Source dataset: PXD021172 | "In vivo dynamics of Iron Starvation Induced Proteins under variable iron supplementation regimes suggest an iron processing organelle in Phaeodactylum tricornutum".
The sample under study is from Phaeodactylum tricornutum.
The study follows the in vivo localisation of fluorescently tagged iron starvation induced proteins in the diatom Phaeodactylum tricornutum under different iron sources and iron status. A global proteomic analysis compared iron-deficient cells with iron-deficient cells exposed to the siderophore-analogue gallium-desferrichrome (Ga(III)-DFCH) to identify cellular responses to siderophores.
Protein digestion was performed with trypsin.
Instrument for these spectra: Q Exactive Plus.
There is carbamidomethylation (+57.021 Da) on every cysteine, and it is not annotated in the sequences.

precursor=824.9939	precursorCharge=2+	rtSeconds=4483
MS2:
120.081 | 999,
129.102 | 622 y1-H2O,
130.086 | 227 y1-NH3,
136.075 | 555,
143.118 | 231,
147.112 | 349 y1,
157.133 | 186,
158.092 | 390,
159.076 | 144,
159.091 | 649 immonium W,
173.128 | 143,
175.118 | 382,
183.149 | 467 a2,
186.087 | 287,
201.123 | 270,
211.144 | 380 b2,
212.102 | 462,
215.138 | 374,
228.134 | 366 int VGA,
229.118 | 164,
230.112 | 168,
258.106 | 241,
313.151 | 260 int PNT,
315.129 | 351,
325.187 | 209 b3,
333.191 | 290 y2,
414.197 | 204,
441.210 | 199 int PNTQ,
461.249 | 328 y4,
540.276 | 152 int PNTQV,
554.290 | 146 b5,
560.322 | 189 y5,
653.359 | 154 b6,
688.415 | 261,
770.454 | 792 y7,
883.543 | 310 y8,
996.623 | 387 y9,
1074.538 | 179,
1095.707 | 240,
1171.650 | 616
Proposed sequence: LPNTQVLLPIVGAWK
Probability correct: 99%
Formula: C79H129N19O19
Mass error: +1.2 ppm
Matched intensity: 49%
Bond coverage: 10 of 14
Order not fixed by the main ion series: L1-P2, T4-Q5, P9-I10, G12-A13